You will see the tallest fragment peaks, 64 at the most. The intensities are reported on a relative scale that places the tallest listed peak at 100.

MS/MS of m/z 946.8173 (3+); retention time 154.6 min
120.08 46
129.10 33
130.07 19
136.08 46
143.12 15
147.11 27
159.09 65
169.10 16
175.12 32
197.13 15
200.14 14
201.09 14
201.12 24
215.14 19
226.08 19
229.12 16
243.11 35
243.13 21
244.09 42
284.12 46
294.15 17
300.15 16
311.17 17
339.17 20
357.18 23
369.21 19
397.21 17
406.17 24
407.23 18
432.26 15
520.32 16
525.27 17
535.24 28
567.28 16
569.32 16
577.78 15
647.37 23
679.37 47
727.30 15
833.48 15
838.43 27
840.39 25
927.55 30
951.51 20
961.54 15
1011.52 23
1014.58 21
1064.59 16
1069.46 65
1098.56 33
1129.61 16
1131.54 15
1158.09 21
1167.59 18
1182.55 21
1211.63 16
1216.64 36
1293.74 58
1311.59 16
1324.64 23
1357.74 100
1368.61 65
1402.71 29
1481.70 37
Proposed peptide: MHTLEDLNDLEGIPADIQAELLLM(ox)K
Confidence: toss-up
Runners-up: MHTLEDLNDLEGIPADLQAELLLM(ox)K - toss-up
Explained peaks (first sequence): 147.11: y1 | 294.15: y2 | 407.23: y3 | 520.32: y4 | 833.48: y7 | 961.54: y8 | 1357.74: y12 | 679.37: y12++ | 727.30: b6 | 840.39: b7 | 1069.46: b9 | 535.24: b9++ | 1182.55: b10 | 1311.59: b11 | 1368.61: b12 | 1481.70: b13 | 129.10: y1-H2O | 1293.74: y12-CH4SO | 647.37: y12-CH4SO++ | 284.12: internal PAD | 300.15: internal LEG | 357.18: internal DIQ | 397.21: internal EGIP | 525.27: internal PADIQ

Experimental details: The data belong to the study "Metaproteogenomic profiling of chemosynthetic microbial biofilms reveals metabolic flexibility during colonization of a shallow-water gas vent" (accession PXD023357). The sample: organism: microbial mat metagenome (Epsilon- and Gammaproteobacteria); material: filamentous microbial biofilm; setting: shallow-water marine gas vent, about 3 m depth; extract: total protein, Laemmli buffer and urea, in-gel trypsin digest; method: label-free nanoLC-MS/MS, C18, Q Exactive HF, data-dependent acquisition. Proteolysis: trypsin.